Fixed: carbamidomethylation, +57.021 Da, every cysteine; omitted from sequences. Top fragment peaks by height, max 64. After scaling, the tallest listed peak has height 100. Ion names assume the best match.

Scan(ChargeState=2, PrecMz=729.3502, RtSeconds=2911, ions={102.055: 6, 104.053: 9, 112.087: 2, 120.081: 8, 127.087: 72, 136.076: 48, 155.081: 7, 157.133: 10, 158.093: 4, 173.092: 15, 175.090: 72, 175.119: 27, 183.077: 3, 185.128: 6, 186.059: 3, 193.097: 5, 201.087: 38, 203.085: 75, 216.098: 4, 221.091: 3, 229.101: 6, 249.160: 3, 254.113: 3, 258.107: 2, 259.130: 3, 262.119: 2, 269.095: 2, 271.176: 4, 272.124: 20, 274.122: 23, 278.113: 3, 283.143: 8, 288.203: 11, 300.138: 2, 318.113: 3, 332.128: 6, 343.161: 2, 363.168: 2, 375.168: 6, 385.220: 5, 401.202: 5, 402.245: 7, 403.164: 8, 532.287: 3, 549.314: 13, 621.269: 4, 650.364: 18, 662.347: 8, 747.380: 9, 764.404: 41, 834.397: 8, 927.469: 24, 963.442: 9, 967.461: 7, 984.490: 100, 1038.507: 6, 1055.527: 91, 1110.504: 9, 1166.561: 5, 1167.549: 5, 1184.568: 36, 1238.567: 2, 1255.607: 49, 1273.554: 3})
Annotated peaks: {"y8": 984.490, "y9": 1055.527, "b2": 203.085, "a2": 175.090, "y11": 1255.607, "imm(Y)": 136.076, "y6": 764.404, "internal AE": 201.087, "y10": 1184.568, "y1": 175.119, "y7": 927.469, "b3": 274.122, "internal AEA": 272.124, "y5": 650.364, "internal AE-CO": 173.092, "y4": 549.314, "y2": 288.203, "imm(M)": 104.053, "y6-NH3": 747.380, "imm(F)": 120.081, "b4": 403.164, "y8-NH3": 967.461, "y3": 402.245, "imm(E)": 102.055, "a4": 375.168, "internal MAE": 332.128, "y9-NH3": 1038.507, "y3-NH3": 385.220, "internal GY-CO": 193.097, "y10-H2O": 1166.561, "y10-NH3": 1167.549, "internal NT": 216.098, "y1-NH3": 158.093, "y2-NH3": 271.176, "internal AE-H2O": 183.077, "y4-NH3": 532.287, "internal YN": 278.113, "internal GY": 221.091, "internal AEA-H2O": 254.113, "internal FN": 262.119, "internal EAG": 258.107, "internal NTF": 363.168, "imm(R-NH3)": 112.087}
ID: AMAEAGYNTFNLR (prob. 99%)
Mods: none
Calculated monoisotopic mass: 1456.6769 Da
Cleavages seen: 11 of 12
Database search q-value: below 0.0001

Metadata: Proteins were subjected to digestion with trypsin. MS instrument: Q Exactive.